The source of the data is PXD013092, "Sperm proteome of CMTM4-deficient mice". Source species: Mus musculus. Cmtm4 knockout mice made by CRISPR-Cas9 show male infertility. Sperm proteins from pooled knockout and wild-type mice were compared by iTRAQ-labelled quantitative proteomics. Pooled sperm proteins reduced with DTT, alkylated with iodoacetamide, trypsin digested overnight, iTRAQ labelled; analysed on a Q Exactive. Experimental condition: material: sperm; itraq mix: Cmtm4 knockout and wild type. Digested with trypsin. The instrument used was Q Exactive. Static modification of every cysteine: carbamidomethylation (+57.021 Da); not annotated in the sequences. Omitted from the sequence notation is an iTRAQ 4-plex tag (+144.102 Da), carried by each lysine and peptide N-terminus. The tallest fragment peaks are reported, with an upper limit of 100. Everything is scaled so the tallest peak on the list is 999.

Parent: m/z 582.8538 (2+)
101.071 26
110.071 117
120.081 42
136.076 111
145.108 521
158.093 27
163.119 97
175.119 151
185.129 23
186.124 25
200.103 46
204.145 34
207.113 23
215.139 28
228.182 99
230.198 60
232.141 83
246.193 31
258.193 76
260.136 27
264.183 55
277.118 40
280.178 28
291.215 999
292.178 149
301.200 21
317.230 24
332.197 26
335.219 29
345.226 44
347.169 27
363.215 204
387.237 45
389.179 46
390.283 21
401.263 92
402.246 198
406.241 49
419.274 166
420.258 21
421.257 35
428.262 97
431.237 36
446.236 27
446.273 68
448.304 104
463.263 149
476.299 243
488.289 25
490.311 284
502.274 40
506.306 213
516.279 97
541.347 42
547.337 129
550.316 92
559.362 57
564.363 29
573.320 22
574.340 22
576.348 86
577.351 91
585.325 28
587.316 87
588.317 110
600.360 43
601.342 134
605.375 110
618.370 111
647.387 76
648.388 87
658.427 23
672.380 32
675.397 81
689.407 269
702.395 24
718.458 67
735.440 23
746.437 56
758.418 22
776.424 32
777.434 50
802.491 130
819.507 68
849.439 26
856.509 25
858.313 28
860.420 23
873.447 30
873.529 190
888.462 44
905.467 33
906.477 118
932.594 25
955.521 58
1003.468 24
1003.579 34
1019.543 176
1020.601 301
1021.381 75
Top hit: FALAQAQK
Confidence: 99%
Mods: only the fixed ones
Chemical formula: C48[13C]6H89N13[15N]2O13
Calculated monoisotopic mass: 1163.6906 Da
Bonds covered: 7 of 7
Peak labels:
291.215  y1
145.108  tag ion
490.311  y3
689.407  y5
476.299  b3
363.215  b2
402.246  y2-NH3
873.529  y7
419.274  y2
292.178  b1
601.342  y4-NH3
802.491  y6
547.337  b4
618.370  y4
448.304  a3
401.263  y2-H2O
675.397  b5
746.437  b6
264.183  a1
200.103  internal AQ
600.360  y4-H2O
120.081  imm. F
672.380  y5-NH3
335.219  a2
101.071  imm. Q
856.509  y7-NH3
185.129  internal AL
574.340  parent-NH3^2+